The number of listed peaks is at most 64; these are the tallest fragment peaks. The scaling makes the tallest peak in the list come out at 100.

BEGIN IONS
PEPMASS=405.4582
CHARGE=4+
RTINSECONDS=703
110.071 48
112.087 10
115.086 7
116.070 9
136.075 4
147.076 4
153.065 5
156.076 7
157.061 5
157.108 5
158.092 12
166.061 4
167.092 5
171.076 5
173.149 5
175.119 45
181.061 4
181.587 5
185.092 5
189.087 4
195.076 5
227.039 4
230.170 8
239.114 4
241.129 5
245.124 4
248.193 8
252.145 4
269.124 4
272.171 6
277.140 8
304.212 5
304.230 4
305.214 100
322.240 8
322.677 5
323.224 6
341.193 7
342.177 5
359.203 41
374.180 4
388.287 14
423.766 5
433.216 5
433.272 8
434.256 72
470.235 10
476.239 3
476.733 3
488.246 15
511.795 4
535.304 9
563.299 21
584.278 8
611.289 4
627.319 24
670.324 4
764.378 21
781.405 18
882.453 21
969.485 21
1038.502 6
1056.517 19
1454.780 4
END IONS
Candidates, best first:
1. [+304.2071]-EESSTHREPSR - 0.99
Formula: C59[13C]7H108N20[15N]2O25
Mass error: +0.3 ppm
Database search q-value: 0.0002
Order not fixed by the main ion series: P9-S10
Annotation: 110.071 is immonium H, 112.087 is immonium R-17, 157.108 is y1-18, 158.092 is y1-17, 171.076 is internal ST-18, 175.119 is y1, 185.092 is internal PS, 189.087 is internal ST, 239.114 is internal TH, 245.124 is y2-17, 305.214 is cleaved tag, 322.677 is y5(2+), 341.193 is y3-18, 342.177 is y3-17, 359.203 is y3, 433.216 is y7-17(2+), 434.256 is b1, 470.235 is y4-18, 476.239 is y8-18(2+), 476.733 is y8-17(2+), 488.246 is y4, 535.304 is a2, 563.299 is b2, 584.278 is y10-18(2+), 627.319 is y5-17, 764.378 is y6-17, 781.405 is y6, 882.453 is y7, 969.485 is y8, 1038.502 is y9-18, 1056.517 is y9

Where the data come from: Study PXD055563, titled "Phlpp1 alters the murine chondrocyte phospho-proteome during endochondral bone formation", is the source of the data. Sample from Mus musculus. Experimental condition: material: chondrocytes; extract: total protein (unenriched); fraction: 04. Proteins were subjected to digestion with trypsin. Data acquired on Orbitrap Fusion Lumos.